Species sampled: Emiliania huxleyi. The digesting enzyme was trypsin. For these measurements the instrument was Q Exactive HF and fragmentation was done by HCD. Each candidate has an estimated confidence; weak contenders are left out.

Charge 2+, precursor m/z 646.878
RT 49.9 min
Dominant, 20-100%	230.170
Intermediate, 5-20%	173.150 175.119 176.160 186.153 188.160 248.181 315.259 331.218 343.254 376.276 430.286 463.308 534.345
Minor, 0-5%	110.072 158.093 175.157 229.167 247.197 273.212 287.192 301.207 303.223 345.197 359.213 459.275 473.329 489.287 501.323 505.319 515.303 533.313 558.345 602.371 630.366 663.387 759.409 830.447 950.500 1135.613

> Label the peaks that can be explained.
- 376.276: y1 +K[TMT6plex]
- 463.308: y2 +S
- 534.345: y3 +A
- 663.387: y4 +E
- 950.500: y7 +SAE
- 343.254: b1 +[TMT6plex]-L
- 430.286: b2 +S
- 501.323: b3 +A
- 630.366: b4 +E
- 759.409: b5 +E
- 830.447: b6 +A
- 315.259: a1
- 473.329: a3
- 602.371: a4
- 230.170: cleaved tag

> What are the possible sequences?
[TMT6plex]-LSAEEASK[TMT6plex] [99%]

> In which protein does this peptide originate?
Fe2OG dioxygenase domain-containing protein (EHUX00137_LOCUS1424, A0A7S3RFC6), residues 808 to 815 (other genes whose proteins hold it: 3).

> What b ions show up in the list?
b1, b2, b3, b4, b5 and b6.